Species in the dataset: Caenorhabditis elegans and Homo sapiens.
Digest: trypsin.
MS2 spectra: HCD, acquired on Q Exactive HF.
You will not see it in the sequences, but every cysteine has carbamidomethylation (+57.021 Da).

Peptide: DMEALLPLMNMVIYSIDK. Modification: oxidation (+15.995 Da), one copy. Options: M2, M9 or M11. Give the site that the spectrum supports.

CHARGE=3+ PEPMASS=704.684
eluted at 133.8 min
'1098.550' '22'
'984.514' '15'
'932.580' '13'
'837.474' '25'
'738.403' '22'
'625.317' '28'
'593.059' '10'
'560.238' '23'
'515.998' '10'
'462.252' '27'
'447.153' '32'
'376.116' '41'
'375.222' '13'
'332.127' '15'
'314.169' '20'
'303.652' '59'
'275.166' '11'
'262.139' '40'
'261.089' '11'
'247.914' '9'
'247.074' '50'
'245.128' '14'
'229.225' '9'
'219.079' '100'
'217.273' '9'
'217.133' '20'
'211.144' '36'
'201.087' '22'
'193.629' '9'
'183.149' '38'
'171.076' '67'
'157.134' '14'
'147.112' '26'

The signal assigned to y8 at 984.514 and y9 at 1098.550 is compatible with M11 and not with M9. b2 at 247.074, b3 at 376.116 and b4 at 447.153 can be explained by M11 but not by M2. With the modification at M11, the peptide reads DMEALLPLMNM[Oxidation]VIYSIDK.

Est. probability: 98%
Matched peaks: y1 at 147.112; internal LP-CO at 183.149; internal EA at 201.087; internal LP at 211.144; a2 at 219.079; b2 at 247.074; internal ME at 261.089; y2 at 262.139; internal EAL at 314.169; internal MEA at 332.127; y3 at 375.222; b3 at 376.116; b4 at 447.153; y4 at 462.252; b5 at 560.238; y5 at 625.317; y6 at 738.403; y7 at 837.474; y8 at 984.514; y9 at 1098.550